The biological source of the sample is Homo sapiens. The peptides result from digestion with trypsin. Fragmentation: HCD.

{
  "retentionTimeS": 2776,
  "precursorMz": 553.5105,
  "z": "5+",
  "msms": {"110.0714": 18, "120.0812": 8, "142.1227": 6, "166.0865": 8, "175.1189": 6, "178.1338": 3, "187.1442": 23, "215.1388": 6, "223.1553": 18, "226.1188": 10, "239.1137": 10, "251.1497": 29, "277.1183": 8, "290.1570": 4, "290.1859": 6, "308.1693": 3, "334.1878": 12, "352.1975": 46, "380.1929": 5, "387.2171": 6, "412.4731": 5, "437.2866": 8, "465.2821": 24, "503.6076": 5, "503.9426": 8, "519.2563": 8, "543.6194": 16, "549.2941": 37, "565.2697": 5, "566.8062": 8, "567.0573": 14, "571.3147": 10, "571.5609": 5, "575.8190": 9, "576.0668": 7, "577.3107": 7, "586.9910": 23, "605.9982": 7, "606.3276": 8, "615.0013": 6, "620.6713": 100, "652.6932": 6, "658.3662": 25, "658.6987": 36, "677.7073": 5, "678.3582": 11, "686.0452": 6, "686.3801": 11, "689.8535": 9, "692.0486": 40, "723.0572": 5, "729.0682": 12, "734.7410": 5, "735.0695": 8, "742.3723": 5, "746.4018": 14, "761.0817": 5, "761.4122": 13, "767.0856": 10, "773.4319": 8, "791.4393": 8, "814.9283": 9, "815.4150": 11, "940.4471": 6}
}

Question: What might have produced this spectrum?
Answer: LTHLPQTLTIHLMRFSIRNSQTR
Confidence: 0.99
Runners-up: none

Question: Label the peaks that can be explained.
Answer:
- 175.1189: y1 +R
- 503.6076: y12+++
- 549.2941: y13+++ +H
- 586.9910: y14+++ +I
- 620.6713: y15+++ +T
- 658.3662: y16+++ +L
- 692.0486: y17+++ +T
- 734.7410: y18+++ +Q
- 767.0856: y19+++ +P
- 215.1388: b2 +LT
- 352.1975: b3 +H
- 465.2821: b4 +L
- 791.4393: b7 +PQT
- 689.8535: y11-NH3++
- 746.4018: y12-NH3++
- 814.9283: y13-NH3++
- 334.1878: b3-H2O
- 773.4319: b7-H2O
- 387.2171: b7-H2O++
- 187.1442: a2
- 437.2866: a4
- 223.1553: HL-CO internal
- 226.1188: PQ internal
- 239.1137: TH internal
- 251.1497: HL internal
- 110.0714: immonium H
- 120.0812: immonium F
- 503.9426: y12+++ M+1
- 658.6987: y16+++ M+1
- 735.0695: y18+++ M+1